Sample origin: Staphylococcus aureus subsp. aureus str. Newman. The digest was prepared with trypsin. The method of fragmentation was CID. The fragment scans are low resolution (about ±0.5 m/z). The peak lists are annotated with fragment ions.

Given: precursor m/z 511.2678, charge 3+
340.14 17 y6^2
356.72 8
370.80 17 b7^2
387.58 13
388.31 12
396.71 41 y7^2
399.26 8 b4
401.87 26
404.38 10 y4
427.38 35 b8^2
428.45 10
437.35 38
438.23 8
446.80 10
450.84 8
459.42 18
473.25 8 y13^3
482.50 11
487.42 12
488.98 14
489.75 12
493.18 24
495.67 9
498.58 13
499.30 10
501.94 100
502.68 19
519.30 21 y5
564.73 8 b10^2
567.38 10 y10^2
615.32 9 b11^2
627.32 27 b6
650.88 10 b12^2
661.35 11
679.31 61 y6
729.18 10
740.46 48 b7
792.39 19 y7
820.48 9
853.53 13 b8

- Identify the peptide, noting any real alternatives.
  NKGVDILIC[Carbamidomethyl]DTAGR
Match confidence: confident, 99%

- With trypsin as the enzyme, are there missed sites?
  The count is 1, after K2.

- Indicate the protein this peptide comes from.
  Signal recognition particle receptor FtsY (ftsY, A0A0H3KG31), residues 266 to 279.